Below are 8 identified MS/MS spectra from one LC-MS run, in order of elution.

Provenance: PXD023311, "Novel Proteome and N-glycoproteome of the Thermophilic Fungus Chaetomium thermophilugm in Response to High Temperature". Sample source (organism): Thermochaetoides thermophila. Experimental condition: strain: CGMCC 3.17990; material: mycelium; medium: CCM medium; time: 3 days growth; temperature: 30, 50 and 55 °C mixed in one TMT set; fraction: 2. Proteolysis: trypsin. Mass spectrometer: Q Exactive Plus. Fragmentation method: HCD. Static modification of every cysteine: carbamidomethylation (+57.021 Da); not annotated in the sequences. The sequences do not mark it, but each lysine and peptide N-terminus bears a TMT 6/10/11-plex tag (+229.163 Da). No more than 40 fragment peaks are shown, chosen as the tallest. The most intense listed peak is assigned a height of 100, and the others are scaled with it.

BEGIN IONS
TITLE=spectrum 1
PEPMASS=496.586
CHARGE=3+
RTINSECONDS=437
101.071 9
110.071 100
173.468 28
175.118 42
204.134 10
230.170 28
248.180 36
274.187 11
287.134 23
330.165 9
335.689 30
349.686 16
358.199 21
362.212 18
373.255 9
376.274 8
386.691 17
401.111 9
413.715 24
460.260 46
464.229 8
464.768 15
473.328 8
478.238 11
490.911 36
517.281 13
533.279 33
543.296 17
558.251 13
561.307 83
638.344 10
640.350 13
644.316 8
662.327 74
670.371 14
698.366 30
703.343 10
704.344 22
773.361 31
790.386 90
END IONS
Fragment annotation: 175.118 -> y(1) +R, 274.187 -> y(2) +V, 373.255 -> y(3) +V, 662.327 -> y(5) +EC, 790.386 -> y(6) +Q, 464.229 -> y(7)^2 +H, 460.260 -> b(2) +TE, 561.307 -> b(3) +T, 698.366 -> b(4) +H, 349.686 -> b(4)^2, 413.715 -> b(5)^2 +Q, 478.238 -> b(6)^2 +E, 558.251 -> b(7)^2 +C, 644.316 -> y(5)-H2O, 773.361 -> y(6)-NH3, 386.691 -> y(6)-H2O^2, 543.296 -> b(3)-H2O, 670.371 -> a(4), 490.911 -> precursor-NH3^3, 101.071 -> imm Q, 110.071 -> imm H, 230.170 -> cleaved tag
Peptide call: TETHQECVVR
How sure: confident, 99%
Other contenders: none
Calculated monoisotopic mass: 1486.7401 Da | Intensity explained: 69% | Bonds covered: 8 of 9 | Protein match: Pentatricopeptide repeat domain-containing protein (CTHT_0051030, G0SDA0) | Location: 343-352 | Protein's organism: Chaetomium thermophilum

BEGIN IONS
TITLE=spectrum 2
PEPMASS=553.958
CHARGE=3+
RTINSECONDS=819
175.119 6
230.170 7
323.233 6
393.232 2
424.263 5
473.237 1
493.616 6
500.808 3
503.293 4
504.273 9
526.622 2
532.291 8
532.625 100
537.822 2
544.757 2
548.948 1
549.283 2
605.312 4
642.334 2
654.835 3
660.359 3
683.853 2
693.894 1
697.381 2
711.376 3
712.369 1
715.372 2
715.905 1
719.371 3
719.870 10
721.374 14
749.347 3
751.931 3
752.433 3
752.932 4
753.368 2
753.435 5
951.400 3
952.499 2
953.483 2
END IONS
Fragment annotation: 175.119 -> y(1) +R, 323.233 -> y(3)^2 +KI, 424.263 -> y(5)^2 +SD, 642.334 -> y(8)^2 +CFE, 473.237 -> b(2)-CH4SO, 749.347 -> b(4)-CH4SO, 532.625 -> precursor-CH4SO^3, 230.170 -> cleaved tag
Peptide call: M(ox)CFESDKIR
How sure: fairly confident, 90%
Other contenders: none
Calculated monoisotopic mass: 1658.8526 Da | Intensity explained: 54% | Bonds covered: 4 of 8 | Protein match: L-type lectin-like domain-containing protein (CTHT_0024750, G0S5M0) | Location: 199-207 | Protein's organism: Chaetomium thermophilum

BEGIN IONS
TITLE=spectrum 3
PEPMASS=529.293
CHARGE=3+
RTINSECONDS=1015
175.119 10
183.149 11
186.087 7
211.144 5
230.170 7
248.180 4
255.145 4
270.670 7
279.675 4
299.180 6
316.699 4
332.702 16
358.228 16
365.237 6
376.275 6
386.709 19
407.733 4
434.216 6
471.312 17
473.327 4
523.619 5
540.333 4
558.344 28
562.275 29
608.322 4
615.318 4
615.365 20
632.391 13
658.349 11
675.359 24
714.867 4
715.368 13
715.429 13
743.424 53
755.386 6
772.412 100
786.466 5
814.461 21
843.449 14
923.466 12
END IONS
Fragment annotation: 175.119 -> y(1) +R, 434.216 -> y(3) +QM, 562.275 -> y(4) +Q, 675.359 -> y(5) +L, 772.412 -> y(6) +P, 386.709 -> y(6)^2, 843.449 -> y(7) +A, 358.228 -> b(1) +Q, 471.312 -> b(2) +L, 558.344 -> b(3) +S, 615.365 -> b(4) +G, 743.424 -> b(5) +Q, 814.461 -> b(6) +A, 755.386 -> y(6)-NH3, 540.333 -> b(3)-H2O, 715.429 -> a(5), 786.466 -> a(6), 523.619 -> precursor-NH3^3, 183.149 -> PL-CO internal, 186.087 -> GQ internal, 211.144 -> PL internal, 230.170 -> cleaved tag
Peptide call: QLSGQAPLQQMR
How sure: confident, 99%
Other contenders: none
Calculated monoisotopic mass: 1584.8609 Da | Intensity explained: 77% | Bonds covered: 10 of 11 | Protein match: Putative calcium ion binding protein (CTHT_0015240, G0S1Y0) | Location: 258-269 | Protein's organism: Chaetomium thermophilum

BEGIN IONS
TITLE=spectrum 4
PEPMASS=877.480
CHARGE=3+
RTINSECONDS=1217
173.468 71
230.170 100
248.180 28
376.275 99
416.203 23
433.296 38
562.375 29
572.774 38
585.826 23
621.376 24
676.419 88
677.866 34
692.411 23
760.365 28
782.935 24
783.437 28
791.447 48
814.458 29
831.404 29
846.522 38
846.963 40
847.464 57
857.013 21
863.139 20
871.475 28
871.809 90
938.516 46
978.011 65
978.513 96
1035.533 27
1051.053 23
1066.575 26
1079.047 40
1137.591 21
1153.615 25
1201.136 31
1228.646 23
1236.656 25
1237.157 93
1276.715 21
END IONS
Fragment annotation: 376.275 -> y(1) +K, 562.375 -> y(3) +SV, 676.419 -> y(4) +N, 791.447 -> y(5) +D, 938.516 -> y(6) +F, 1066.575 -> y(7) +Q, 1276.715 -> y(9) +PL, 585.826 -> b(9)^2, 677.866 -> b(11)^2 +PS, 782.935 -> b(13)^2 +PL, 846.963 -> b(14)^2 +Q, 978.011 -> b(16)^2 +FD, 814.458 -> b(6)-NH3, 1153.615 -> b(9)-NH3, 871.475 -> precursor-H2O^3, 871.809 -> precursor-NH3^3, 230.170 -> cleaved tag, 783.437 -> b(13)^2 13C, 847.464 -> b(14)^2 13C, 978.513 -> b(16)^2 13C
Peptide call: SLTGSRPNQPSPLQFDNSVK
How sure: fairly confident, 90%
Other contenders: none
Calculated monoisotopic mass: 2629.4230 Da | Intensity explained: 60% | Bonds covered: 8 of 19 | Protein match: Uncharacterized protein (CTHT_0010220, G0S0J3) | Location: 237-256 | Protein's organism: Chaetomium thermophilum

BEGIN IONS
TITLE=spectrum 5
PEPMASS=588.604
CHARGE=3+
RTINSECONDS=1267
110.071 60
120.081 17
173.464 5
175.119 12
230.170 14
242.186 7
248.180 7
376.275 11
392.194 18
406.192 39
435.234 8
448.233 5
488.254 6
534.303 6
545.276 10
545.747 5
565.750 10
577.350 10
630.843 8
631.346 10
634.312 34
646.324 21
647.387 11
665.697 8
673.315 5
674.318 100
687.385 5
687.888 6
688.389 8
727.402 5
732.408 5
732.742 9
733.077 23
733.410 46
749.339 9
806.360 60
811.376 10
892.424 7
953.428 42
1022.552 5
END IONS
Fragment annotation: 175.119 -> y(1) +R, 448.233 -> y(3) +CI, 634.312 -> y(4) +W, 749.339 -> y(5) +D, 806.360 -> y(6) +G, 953.428 -> y(7) +F, 545.747 -> y(8)^2 +H, 488.254 -> b(2) +EE, 545.276 -> b(3) +G, 674.318 -> b(4) +E, 811.376 -> b(5) +H, 406.192 -> b(5)^2, 565.750 -> b(8)^2 +FGD, 646.324 -> a(4), 110.071 -> imm H, 120.081 -> imm F, 230.170 -> cleaved tag
Peptide call: EEGEHFGDWCIR
How sure: confident, 99%
Other contenders: none
Calculated monoisotopic mass: 1762.7936 Da | Intensity explained: 66% | Bonds covered: 9 of 11 | Protein match: Sulfite reductase [NADPH] subunit beta (CTHT_0039450, G0S4A2) | Location: 1497-1508 | Protein's organism: Chaetomium thermophilum

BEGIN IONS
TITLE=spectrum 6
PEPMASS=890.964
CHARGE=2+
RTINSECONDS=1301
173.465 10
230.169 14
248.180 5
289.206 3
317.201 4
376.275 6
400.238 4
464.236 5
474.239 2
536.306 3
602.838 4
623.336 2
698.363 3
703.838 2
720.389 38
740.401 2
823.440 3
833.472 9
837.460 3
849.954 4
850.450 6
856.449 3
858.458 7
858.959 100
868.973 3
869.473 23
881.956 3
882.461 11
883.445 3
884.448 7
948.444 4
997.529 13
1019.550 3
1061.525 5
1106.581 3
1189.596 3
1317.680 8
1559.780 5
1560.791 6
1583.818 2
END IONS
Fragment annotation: 376.275 -> y(1) +K, 536.306 -> y(2) +C, 623.336 -> y(3) +S, 720.389 -> y(4) +P, 833.472 -> y(5) +L, 1019.550 -> y(6) +W, 1106.581 -> y(7) +S, 1317.680 -> y(9) +PN, 317.201 -> b(1) +S, 464.236 -> b(2) +M(ox), 948.444 -> b(6), 1061.525 -> b(7) +L, 400.238 -> b(2)-CH4SO, 698.363 -> b(5)-CH4SO, 884.448 -> b(6)-CH4SO, 997.529 -> b(7)-CH4SO, 289.206 -> a(1), 858.959 -> precursor-CH4SO^2, 881.956 -> precursor-H2O^2, 230.169 -> cleaved tag
Peptide call: SM(ox)PNSWLPSCK
How sure: fairly confident, 90%
Other contenders: none
Calculated monoisotopic mass: 1779.9054 Da | Intensity explained: 69% | Bonds covered: 9 of 10 | Protein match: Squalene monooxygenase (CTHT_0032780, G0S5A1) | Location: 309-319 | Protein's organism: Chaetomium thermophilum

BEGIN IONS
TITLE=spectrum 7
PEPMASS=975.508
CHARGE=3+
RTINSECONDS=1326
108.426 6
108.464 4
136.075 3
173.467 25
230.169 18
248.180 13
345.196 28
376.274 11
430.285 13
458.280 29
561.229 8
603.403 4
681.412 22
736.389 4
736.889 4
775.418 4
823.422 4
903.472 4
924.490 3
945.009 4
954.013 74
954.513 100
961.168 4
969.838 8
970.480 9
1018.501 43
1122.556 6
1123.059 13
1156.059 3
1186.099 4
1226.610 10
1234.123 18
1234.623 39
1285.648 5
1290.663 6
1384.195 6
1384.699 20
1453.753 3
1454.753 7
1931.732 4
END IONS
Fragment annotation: 376.274 -> y(1) +K, 681.412 -> y(4) +GTF, 924.490 -> y(7) +GAD, 1285.648 -> y(10) +PTY, 1453.753 -> y(12) +PA, 954.013 -> y(16)^2, 1234.123 -> y(21)^2, 1290.663 -> y(22)^2 +I, 345.196 -> b(1) +D, 458.280 -> b(2) +I, 775.418 -> b(5) +PGY, 903.472 -> b(6) +Q, 1018.501 -> b(7) +D, 736.389 -> b(11)^2, 1122.556 -> b(19)^2, 945.009 -> y(16)-H2O^2, 1454.753 -> b(11)-NH3, 430.285 -> a(2), 969.838 -> precursor-NH3^3, 561.229 -> PGYQD internal, 136.075 -> imm Y, 230.169 -> cleaved tag, 736.889 -> b(11)^2 13C, 954.513 -> y(16)^2 13C, 1123.059 -> b(19)^2 13C, 1234.623 -> y(21)^2 13C
Peptide call: DIPGYQDPVTRPAPTYGADGTFK
How sure: fairly confident, 90%
Other contenders: none
Calculated monoisotopic mass: 2923.5122 Da | Intensity explained: 81% | Bonds covered: 10 of 22 | Protein match: glycerol-3-phosphate dehydrogenase (CTHT_0001210, G0RZ04) | Location: 32-54 | Protein's organism: Chaetomium thermophilum

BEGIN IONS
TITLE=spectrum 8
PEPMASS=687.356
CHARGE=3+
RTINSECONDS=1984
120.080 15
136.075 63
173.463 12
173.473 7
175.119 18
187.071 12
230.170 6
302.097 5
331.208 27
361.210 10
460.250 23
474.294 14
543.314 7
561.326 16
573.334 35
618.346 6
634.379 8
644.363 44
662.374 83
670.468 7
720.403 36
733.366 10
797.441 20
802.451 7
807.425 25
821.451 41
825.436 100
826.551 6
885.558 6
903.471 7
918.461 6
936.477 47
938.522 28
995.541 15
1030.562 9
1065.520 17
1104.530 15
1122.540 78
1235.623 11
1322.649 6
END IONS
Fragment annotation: 175.119 -> y(1) +R, 331.208 -> y(3) +GV, 460.250 -> y(4) +E, 573.334 -> y(5) +L, 720.403 -> y(6) +F, 821.451 -> y(7) +T, 936.477 -> y(8) +D, 1065.520 -> y(9) +E, 1122.540 -> y(10) +G, 1235.623 -> y(11) +L, 361.210 -> b(1) +M, 474.294 -> b(2) +I, 561.326 -> b(3) +S, 662.374 -> b(4) +T, 825.436 -> b(5) +Y, 938.522 -> b(6) +L, 995.541 -> b(7) +G, 918.461 -> y(8)-H2O, 1104.530 -> y(10)-H2O, 543.314 -> b(3)-H2O, 644.363 -> b(4)-H2O, 807.425 -> b(5)-H2O, 1322.649 -> b(10)-H2O, 634.379 -> a(4), 797.441 -> a(5), 187.071 -> GE internal, 302.097 -> GED internal, 120.080 -> imm F, 136.075 -> imm Y, 230.170 -> cleaved tag
Peptide call: MISTYLGEDTFLEGVR
How sure: confident, 99%
Other contenders: none
Calculated monoisotopic mass: 2059.0499 Da | Intensity explained: 92% | Bonds covered: 14 of 15 | Protein match: Aminopeptidase (CTHT_0067310, G0SGR7) | Location: 419-434 | Protein's organism: Chaetomium thermophilum